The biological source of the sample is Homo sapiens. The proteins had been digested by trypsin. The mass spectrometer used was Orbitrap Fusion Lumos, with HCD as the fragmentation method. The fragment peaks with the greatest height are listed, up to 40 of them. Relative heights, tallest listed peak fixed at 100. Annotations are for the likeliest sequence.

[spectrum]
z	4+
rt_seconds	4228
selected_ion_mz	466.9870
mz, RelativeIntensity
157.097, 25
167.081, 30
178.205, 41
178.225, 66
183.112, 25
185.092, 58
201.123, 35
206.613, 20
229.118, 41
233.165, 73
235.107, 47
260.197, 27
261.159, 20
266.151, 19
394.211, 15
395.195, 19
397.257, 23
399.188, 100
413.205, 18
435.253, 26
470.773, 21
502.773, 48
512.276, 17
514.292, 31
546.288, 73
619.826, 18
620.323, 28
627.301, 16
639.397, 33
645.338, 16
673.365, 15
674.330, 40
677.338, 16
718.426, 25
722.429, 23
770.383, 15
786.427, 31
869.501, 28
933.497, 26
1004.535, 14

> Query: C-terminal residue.
Lysine, i.e. K.

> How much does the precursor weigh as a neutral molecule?
Evaluating 4 × (m/z − 1.00728) gives 1863.919 Da.

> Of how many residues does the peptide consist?
Length: 15 residues.

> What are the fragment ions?
201.123 a2
229.118 b2
260.197 y2
395.195 b4-H2O
397.257 y3
399.188 int(DPSV)
413.205 b4
470.773 y7-CH4SO 2+
502.773 y7 2+
512.276 b5
514.292 y8-CH4SO 2+
546.288 y8 2+
619.826 y9 2+
627.301 b6
639.397 y4
645.338 y10-CH4SO 2+
677.338 y10 2+
722.429 y5-CH4SO
770.383 y12 2+
786.427 y5
869.501 y6-CH4SO
933.497 y6
1004.535 y7

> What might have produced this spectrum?
LDPSVDFSAFM[Oxidation]K[GG]HLK [99%]

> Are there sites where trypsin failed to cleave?
None present.

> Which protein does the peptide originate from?
E3 ubiquitin-protein ligase RNF213 (RNF213, Q63HN8), residues 1479 to 1493.

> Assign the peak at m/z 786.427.
m/z: 786.427 | Ion: y5 | Description: the last 5 residues (MKHLK), charge 1+